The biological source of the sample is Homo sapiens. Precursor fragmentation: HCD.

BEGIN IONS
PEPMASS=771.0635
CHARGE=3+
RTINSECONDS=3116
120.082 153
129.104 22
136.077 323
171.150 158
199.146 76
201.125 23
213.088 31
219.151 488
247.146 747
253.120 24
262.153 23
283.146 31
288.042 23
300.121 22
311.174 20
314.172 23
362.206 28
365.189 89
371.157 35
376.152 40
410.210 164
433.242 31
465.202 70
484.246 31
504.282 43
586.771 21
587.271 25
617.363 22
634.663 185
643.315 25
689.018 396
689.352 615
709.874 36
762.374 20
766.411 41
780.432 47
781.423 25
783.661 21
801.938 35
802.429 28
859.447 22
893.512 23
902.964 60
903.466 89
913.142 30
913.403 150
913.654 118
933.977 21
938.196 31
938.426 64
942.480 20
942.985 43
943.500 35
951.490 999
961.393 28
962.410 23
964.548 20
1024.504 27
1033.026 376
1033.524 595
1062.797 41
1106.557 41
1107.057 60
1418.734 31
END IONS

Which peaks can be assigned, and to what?
120.08 = imm(F); 129.10 = y1-H2O; 136.08 = imm(Y); 201.13 = internal-IS; 219.15 = a2; 247.15 = b2; 300.12 = internal-PSD; 362.21 = y3; 371.16 = internal-PSDA; 410.21 = b3; 433.24 = y4; 484.25 = internal-PSDAI; 504.28 = y5; 617.36 = y6; 634.66 = y18^3+; 689.02 = y19^3+; 689.35 = y19^3+ 13C; 709.87 = y13^2+; 766.41 = y14^2+; 780.43 = y7; 801.94 = y15^2+; 859.45 = y16^2+; 893.51 = y8; 902.96 = y17^2+; 903.47 = y17^2+ 13C; 942.48 = y18-H2O^2+; 942.99 = y18-NH3^2+; 951.49 = y18^2+; 964.55 = y9; 1024.50 = y19-NH3^2+; 1033.03 = y19^2+; 1033.52 = y19^2+ 13C; 1106.56 = y20^2+; 1107.06 = y20^2+ 13C; 1418.73 = y13

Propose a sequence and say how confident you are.
VFYPSDAISTEHAIYLAANTK
Probability correct: 99%
Other candidates: none